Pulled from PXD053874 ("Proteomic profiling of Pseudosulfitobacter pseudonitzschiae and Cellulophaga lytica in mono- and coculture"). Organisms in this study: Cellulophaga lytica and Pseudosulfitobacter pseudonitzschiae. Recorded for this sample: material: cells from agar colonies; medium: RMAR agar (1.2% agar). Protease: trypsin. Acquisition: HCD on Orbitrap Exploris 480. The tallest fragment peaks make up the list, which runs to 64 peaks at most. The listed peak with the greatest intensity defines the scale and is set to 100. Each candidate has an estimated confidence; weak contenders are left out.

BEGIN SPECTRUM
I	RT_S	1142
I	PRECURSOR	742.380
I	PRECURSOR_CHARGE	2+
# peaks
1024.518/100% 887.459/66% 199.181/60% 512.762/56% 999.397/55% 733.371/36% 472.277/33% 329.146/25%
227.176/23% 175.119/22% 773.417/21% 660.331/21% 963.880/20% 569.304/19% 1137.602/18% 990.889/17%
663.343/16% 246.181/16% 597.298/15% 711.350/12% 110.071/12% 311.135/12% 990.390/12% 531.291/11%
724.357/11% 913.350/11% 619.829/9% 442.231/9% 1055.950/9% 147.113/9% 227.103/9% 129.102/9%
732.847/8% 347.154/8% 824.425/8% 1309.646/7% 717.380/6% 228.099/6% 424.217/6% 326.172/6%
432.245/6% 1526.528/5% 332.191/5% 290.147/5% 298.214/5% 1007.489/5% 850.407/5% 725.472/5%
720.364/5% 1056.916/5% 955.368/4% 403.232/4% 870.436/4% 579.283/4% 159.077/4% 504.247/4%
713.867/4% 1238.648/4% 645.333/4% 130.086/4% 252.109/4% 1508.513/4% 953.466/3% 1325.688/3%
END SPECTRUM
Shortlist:
1. GTSTIHNIEQIDR (near certain, 99%)
PTMs: none
Chemical formula: C61H102N20O23
Bond coverage: 12 of 12
Protein match: UDP-N-acetylglucosamine 1-carboxyvinyltransferase (murA, F0REH6)
Order not shown by the fragments: none
Assignments: y1 at 175.12, y2 at 290.15, y3 at 403.23, y4 at 531.29, y5 at 660.33, y6 at 773.42, y7 at 887.46, y8 at 1024.52, y8 2+ at 512.76, y9 at 1137.60, y9 2+ at 569.30, y10 at 1238.65, y10 2+ at 619.83, y11 at 1325.69, y11 2+ at 663.34, y12 2+ at 713.87, b2 at 159.08, b4 at 347.15, b6 at 597.30, b7 at 711.35, b8 at 824.43, b9 at 953.47, b12 at 1309.65, y7-NH3 at 870.44, y8-NH3 at 1007.49, y8-NH3 2+ at 504.25, b3-H2O at 228.10, b4-H2O at 329.15, b5-H2O at 442.23, b6-H2O at 579.28, precursor-H2O 2+ at 733.37, HN internal at 252.11, imm. H at 110.07